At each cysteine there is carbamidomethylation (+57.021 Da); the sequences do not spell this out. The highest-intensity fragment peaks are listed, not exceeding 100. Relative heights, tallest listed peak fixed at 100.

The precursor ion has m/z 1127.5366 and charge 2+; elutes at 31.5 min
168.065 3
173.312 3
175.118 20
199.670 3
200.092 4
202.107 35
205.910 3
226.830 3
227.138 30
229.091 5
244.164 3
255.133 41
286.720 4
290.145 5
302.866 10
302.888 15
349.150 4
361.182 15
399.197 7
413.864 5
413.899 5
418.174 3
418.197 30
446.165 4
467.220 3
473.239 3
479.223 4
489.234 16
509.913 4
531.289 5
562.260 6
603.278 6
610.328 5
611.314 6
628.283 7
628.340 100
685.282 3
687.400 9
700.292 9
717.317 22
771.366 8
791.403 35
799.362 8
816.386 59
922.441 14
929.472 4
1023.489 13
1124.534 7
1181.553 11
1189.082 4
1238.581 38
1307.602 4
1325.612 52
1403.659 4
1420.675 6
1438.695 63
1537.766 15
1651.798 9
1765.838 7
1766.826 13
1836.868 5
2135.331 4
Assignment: [Delta:H(2)C(2)]-DLYANNVLSGGTTMYPGIADR [75%]
Neutral mass: 2253.059 Da
Peak identities: 175.118 y1 | 227.138 a2 | 229.091 internal NN | 255.133 b2 | 290.145 y2 | 349.150 internal YAN | 361.182 y3 | 399.197 internal ANNV | 418.197 b3 | 489.234 b4 | 531.289 y5 | 603.278 b5 | 610.328 y6-H2O | 611.314 y6-NH3 | 628.340 y6 | 700.292 b6-NH3 | 717.317 b6 | 791.403 y7 | 799.362 b7-NH3 | 816.386 b7 | 922.441 y8 | 929.472 b8 | 1023.489 y9 | 1124.534 y10 | 1181.553 y11 | 1238.581 y12 | 1307.602 y13-H2O | 1325.612 y13 | 1420.675 y14-H2O | 1438.695 y14 | 1537.766 y15 | 1651.798 y16 | 1765.838 y17 | 1766.826 y17 isotope | 1836.868 y18

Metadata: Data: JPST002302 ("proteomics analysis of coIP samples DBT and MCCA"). The origin of the sample is Mus musculus. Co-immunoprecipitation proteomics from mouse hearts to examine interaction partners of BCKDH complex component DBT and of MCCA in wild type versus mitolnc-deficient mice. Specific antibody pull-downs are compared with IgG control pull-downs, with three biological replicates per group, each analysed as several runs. Recorded for this sample: genotype: wild type; treatment: anti-MCCA antibody pull-down. Digestion was done with trypsin. MS/MS on Q Exactive, fragmentation by HCD.